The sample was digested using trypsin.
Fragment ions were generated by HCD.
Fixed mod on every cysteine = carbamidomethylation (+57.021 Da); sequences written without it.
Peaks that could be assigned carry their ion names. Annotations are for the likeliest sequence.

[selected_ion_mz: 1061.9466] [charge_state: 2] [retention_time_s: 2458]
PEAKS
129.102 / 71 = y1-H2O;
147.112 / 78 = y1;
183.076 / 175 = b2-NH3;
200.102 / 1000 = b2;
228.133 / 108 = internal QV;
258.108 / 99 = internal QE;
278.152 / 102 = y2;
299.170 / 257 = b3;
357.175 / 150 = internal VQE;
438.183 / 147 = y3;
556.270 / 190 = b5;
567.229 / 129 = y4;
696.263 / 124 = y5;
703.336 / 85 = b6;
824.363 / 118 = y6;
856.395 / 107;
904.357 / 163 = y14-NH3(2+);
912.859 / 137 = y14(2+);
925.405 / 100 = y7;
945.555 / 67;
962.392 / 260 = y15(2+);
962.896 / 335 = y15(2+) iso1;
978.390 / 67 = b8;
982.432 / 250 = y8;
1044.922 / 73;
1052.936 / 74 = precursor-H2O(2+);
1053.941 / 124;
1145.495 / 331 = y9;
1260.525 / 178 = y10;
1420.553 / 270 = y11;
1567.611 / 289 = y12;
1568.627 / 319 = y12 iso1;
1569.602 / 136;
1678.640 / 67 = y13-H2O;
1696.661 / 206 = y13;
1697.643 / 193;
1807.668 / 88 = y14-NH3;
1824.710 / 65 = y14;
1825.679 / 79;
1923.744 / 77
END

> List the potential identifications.
1) AQVQEFCDYGTKEECMK - firm, 99%